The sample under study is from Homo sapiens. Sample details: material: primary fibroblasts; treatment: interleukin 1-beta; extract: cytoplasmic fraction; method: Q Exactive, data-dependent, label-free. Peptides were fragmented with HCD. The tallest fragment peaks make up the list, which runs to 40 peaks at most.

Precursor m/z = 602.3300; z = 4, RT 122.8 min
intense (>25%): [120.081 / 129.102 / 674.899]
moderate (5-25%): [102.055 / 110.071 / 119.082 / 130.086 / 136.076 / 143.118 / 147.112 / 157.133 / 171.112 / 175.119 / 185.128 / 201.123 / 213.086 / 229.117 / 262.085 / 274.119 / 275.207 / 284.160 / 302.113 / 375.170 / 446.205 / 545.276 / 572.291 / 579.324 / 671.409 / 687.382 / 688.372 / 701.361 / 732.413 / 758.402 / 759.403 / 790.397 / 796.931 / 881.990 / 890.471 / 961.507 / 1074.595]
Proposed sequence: TC(+57.02)IAVVGIEDPVRPEVPDAIKK
Confidence in the match: confident
Molecular formula: C106H180N28O33S
Theoretical neutral mass: 2405.2988 Da
Precursor error: -3.3 ppm
Share of listed intensity explained: 50%
Backbone bonds with an ion: 12 of 21
Source protein: Plasma membrane calcium-transporting ATPase 1 (ATP2B1, P20020)
Protein positions: 675-696
Neutral mass: 2405.291 Da
Order not fixed by the main ion series: T1-C2, P11-V16, P17-I20
Ion assignments: imm(E) (102.055), y1-H2O+ (129.102), y1-NH3+ (130.086), y1+ (147.112), b2+ (262.085), y2+ (275.207), b3+ (375.170), b4+ (446.205), b5+ (545.276), PVRPE internal (579.324), y6+ (671.409), y12++ (674.899), b7+ (701.361), y13++ (732.413), y14++ (796.931), y16++ (881.990)